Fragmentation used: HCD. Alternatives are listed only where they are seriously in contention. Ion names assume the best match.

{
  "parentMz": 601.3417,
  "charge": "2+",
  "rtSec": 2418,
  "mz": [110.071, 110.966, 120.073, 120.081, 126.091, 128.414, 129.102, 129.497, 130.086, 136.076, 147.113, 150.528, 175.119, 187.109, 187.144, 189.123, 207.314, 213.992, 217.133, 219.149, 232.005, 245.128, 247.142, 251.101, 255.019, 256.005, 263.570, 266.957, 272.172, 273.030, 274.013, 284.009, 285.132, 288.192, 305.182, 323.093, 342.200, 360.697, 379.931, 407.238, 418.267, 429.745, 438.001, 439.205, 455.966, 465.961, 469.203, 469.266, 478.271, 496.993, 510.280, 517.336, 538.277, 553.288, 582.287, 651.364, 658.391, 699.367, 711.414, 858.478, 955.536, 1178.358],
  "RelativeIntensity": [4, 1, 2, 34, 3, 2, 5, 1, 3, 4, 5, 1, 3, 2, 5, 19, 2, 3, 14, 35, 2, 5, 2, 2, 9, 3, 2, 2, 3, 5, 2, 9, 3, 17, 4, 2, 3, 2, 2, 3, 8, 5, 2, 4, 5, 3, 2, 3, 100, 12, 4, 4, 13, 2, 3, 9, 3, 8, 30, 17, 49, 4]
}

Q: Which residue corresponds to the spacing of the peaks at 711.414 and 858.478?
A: A residue mass of 147.068, that of phenylalanine (F), matches the observed gap of 147.064.

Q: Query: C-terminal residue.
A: It is lysine (K).

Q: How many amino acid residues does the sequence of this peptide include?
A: 11 residues.

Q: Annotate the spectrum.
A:
y1 +K	147.113
y3 +SA	305.182
y4 +I	418.267
y5 +V	517.336
y7 +GH	711.414
y8 +F	858.478
y8^2+	429.745
y9 +P	955.536
y9^2+	478.271
b2 +FV	247.142
y1-H2O	129.102
y1-NH3	130.086
y9-H2O^2+	469.266
a2	219.149
int PF-CO	217.133
int PF	245.128
int GHVI	407.238
int PFGH	439.205
int PFGHV	538.277
int PFGHVI	651.364
Imm-H	110.071
Imm-F	120.081

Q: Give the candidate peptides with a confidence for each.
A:
1. FVPFGHVISAK | 0.99

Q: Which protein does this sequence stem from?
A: CUGBP Elav-like family member 3 (CELF3, Q5SZQ8), residues 400 to 410.

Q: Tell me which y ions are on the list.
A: y1, y3, y4, y5, y7, y8 and y9.

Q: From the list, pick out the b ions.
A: b2.

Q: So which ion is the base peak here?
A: Assignment for m/z 478.271: y9^2+, i.e. the last 9 residues (PFGHVISAK), charge 2+.